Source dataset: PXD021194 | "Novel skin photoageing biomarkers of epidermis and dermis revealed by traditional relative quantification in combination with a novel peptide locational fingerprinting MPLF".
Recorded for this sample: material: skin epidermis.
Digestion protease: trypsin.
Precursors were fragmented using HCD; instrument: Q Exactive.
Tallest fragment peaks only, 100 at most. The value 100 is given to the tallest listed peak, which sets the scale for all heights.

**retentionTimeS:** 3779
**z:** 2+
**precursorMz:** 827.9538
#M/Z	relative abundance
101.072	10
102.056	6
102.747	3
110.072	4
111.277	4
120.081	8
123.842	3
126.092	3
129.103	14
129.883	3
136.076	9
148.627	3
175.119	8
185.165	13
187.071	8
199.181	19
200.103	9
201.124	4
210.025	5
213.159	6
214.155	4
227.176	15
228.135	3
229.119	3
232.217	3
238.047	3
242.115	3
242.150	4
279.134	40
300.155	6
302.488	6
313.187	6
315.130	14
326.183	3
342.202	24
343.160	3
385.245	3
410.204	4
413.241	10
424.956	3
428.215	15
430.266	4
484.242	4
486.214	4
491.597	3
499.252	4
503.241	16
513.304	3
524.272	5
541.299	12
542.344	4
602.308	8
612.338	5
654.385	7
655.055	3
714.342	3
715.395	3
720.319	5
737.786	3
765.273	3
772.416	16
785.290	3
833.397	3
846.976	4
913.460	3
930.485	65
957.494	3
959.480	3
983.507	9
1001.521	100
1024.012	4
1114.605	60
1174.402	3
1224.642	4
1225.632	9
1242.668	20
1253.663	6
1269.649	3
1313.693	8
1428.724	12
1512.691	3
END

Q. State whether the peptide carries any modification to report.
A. Yes. On the peptide: carbamidomethylation on C13.

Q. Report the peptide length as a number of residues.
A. Its length is 16 residues.

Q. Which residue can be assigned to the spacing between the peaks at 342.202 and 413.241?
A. With a residue mass of 71.037, alanine (A) matches the gap of 71.039.

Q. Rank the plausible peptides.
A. LLDAQLATGGLVC(cam)PAR
Posterior probability: 0.99

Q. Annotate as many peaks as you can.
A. 101.07 (imm. Q) | 175.12 (y1) | 185.17 (internal LV-CO) | 187.07 (internal DA) | 199.18 (a2) | 200.10 (internal AQ) | 201.12 (internal LD-CO) | 213.16 (internal LV) | 214.16 (internal QL-CO) | 227.18 (b2) | 228.14 (internal GGL) | 229.12 (internal LD) | 242.15 (internal QL) | 300.16 (internal LDA) | 313.19 (internal AQL) | 315.13 (internal DAQ) | 326.18 (y3-NH3) | 342.20 (b3) | 385.25 (a4) | 413.24 (b4) | 428.22 (internal LDAQ) | 486.21 (y4-NH3) | 503.24 (y4) | 513.30 (a5) | 524.27 (b5-NH3) | 541.30 (b5) | 602.31 (y5) | 654.39 (b6) | 715.40 (y6) | 772.42 (y7) | 913.46 (y9-NH3) | 930.49 (y9) | 983.51 (y10-H2O) | 1001.52 (y10) | 1114.61 (y11) | 1225.63 (y12-NH3) | 1242.67 (y12) | 1313.69 (y13) | 1428.72 (y14)

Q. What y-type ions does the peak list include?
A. y1, y4, y5, y6, y7, y9, y10, y11, y12, y13 and y14.

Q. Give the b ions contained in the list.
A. b2, b3, b4, b5 and b6.

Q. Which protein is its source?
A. Epiplakin (EPPK1, P58107), residues 394 to 409.